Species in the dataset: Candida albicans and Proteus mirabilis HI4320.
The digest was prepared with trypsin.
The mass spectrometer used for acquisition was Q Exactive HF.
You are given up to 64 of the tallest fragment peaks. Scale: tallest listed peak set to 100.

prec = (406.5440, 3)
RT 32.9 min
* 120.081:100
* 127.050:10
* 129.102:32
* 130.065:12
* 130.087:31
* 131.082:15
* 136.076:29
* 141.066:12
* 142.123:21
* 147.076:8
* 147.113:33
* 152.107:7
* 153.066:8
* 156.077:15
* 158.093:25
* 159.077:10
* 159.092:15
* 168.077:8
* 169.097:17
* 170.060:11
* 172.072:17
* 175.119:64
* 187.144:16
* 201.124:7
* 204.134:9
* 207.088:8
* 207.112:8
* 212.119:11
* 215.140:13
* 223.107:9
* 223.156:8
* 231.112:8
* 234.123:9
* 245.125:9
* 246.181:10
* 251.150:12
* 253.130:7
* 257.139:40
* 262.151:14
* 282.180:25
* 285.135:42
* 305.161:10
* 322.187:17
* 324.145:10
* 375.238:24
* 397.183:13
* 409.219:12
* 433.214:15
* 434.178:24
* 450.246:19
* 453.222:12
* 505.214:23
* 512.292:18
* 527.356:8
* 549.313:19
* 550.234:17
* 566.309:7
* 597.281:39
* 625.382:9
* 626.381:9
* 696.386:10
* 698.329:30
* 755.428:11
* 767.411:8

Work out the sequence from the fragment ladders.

Precursor neutral mass is 1216.610 Da (m/z 406.5440, charge state 3+).

Beginning at water plus a proton (19.018), read the y ions from the C-terminus:
y1 175.119: +156.101 = R
y2 322.187: +147.068 = F
y3 450.246: +128.059 = Q
y4 549.313: +99.067 = V
y5 696.386: +147.073 = F
y6 767.411: +71.025 = A
Last y ion to MH+: 450.21 = a gap, left open

The steps fix {450.21}AFVQFR, where a mass stands for residues that they leave open.

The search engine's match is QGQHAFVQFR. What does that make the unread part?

450.21 = QGQH (calculated 450.198)
Peptide mass: 1216.610 Da (calculated).

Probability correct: 99%
Ions assigned:
| m/z | ion |
|---|---|
| 175.119 | y1+ |
| 322.187 | y2+ |
| 450.246 | y3+ |
| 549.313 | y4+ |
| 696.386 | y5+ |
| 767.411 | y6+ |
| 305.161 | y2-NH3+ |
| 433.214 | y3-NH3+ |
| 168.077 | b2-H2O+ |
| 434.178 | b4-NH3+ |
| 505.214 | b5-NH3+ |
| 158.093 | a2+ |
| 120.081 | Imm-F |